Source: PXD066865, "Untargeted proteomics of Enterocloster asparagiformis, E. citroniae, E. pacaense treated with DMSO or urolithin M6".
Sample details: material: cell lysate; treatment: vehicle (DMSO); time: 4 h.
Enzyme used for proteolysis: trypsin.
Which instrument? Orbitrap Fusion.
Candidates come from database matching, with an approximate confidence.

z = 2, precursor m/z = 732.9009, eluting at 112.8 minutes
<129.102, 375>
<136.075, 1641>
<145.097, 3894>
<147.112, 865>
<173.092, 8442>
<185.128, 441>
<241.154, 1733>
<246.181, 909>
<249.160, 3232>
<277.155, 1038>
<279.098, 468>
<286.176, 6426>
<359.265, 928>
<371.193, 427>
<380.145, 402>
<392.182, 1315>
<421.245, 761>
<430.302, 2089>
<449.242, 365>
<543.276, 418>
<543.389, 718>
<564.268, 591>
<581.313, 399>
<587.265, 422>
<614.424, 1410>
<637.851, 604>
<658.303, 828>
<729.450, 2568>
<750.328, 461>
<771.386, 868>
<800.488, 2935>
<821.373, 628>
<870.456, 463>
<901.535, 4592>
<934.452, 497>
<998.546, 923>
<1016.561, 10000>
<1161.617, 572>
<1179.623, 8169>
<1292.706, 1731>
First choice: TALYDTADAIALVK
Assignment confidence: 0.99
Modified residues: none | Molecular formula: C66H109N15O22 | Monoisotopic mass: 1463.7872 Da | Mass error: +0.1 ppm | From protein: Large ribosomal subunit protein uL1 (rplA, C0DBQ8) | Taxon: [Clostridium] asparagiforme | Measured neutral mass: 1463.787 Da
Annotation:
<129.102, 375> y1-H2O
<136.075, 1641> imm(Y)
<145.097, 3894> a2
<147.112, 865> y1
<173.092, 8442> b2
<185.128, 441> internal AL
<241.154, 1733> n/a
<246.181, 909> y2
<249.160, 3232> internal LY-CO
<277.155, 1038> internal LY
<279.098, 468> internal YD
<286.176, 6426> b3
<359.265, 928> y3
<371.193, 427> internal ADAI
<380.145, 402> internal YDT
<392.182, 1315> internal LYD
<421.245, 761> a4
<430.302, 2089> y4
<449.242, 365> b4
<543.276, 418> n/a
<543.389, 718> y5
<564.268, 591> b5
<581.313, 399> y11-H2O^2
<587.265, 422> n/a
<614.424, 1410> y6
<637.851, 604> y12-H2O^2
<658.303, 828> n/a
<729.450, 2568> y7
<750.328, 461> n/a
<771.386, 868> n/a
<800.488, 2935> y8
<821.373, 628> n/a
<870.456, 463> n/a
<901.535, 4592> y9
<934.452, 497> n/a
<998.546, 923> y10-H2O
<1016.561, 10000> y10
<1161.617, 572> y11-H2O
<1179.623, 8169> y11
<1292.706, 1731> y12